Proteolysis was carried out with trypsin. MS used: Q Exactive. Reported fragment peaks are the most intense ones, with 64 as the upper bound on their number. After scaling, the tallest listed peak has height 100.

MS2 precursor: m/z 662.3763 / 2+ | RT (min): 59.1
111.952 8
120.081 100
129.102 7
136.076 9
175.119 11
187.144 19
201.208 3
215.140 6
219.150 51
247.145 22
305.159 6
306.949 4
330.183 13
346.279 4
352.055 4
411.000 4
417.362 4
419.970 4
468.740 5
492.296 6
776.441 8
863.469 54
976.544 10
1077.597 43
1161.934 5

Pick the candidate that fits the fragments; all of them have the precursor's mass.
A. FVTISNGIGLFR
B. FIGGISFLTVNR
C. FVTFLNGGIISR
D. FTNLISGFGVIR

The peptide is FVTISNGIGLFR (A). How many b and y ions match? 7 for A, 1 for B, 4 for C and 1 for D.

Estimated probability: 99%
Peaks accounted for: 120.08: immonium F; 175.12: y1; 187.14: internal TI-28; 215.14: internal TI; 219.15: a2; 247.15: b2; 305.16: y2-17; 330.18: b3-18; 492.30: y4; 776.44: y7; 863.47: y8; 976.54: y9; 1077.60: y10